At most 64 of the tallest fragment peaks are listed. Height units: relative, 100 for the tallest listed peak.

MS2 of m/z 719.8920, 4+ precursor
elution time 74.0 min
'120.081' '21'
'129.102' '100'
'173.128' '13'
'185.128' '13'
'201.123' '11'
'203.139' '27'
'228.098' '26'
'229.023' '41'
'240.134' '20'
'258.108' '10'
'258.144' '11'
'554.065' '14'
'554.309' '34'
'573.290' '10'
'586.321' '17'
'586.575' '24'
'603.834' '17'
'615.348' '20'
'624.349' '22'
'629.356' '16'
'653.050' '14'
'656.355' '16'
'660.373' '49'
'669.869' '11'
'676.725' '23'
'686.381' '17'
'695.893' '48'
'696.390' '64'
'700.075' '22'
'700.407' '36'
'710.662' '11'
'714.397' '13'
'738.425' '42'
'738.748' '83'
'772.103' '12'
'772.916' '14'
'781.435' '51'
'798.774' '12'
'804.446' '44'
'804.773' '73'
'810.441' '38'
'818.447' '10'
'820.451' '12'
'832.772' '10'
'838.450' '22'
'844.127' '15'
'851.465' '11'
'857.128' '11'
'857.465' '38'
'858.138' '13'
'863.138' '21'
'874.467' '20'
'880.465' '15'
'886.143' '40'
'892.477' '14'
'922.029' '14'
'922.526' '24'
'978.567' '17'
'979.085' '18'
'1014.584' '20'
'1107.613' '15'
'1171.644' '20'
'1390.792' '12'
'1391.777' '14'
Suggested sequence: KELSDIAH[+57.0215]RIVAPGKGILAADESTGSIA
Conf.: more likely than not, 65%
Runners-up: other (less likely, 35%)
Measured neutral mass: 2875.539 Da
Matched peaks: [(696.390, "b12++ isotope"), (781.435, "b22+++"), (660.373, "b11++"), (695.893, "b12++"), (738.425, "b21+++"), (810.441, "b23+++"), (700.407, "b20+++ isotope"), (554.309, "b9++"), (203.139, "y2+"), (922.526, "b17++ isotope"), (700.075, "b20+++"), (863.138, "b25+++"), (1171.644, "b22++"), (240.134, "b2-H2O+"), (978.567, "b18++"), (686.381, "b6+"), (844.127, "b24+++"), (772.916, "b14++"), (922.029, "b17++"), (185.128, "y2-H2O+"), (1390.792, "b12+"), (258.144, "b2+"), (573.290, "b5+"), (258.108, "AAD internal")]

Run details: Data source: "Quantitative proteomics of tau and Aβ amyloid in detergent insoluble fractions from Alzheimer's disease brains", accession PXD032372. Sample origin: Homo sapiens. Conditions of this sample: material: frontal cortex; clinical group: Alzheimer's disease. enzyme=Lys-N. Peptides were fragmented with HCD and the spectra were recorded on Orbitrap Eclipse.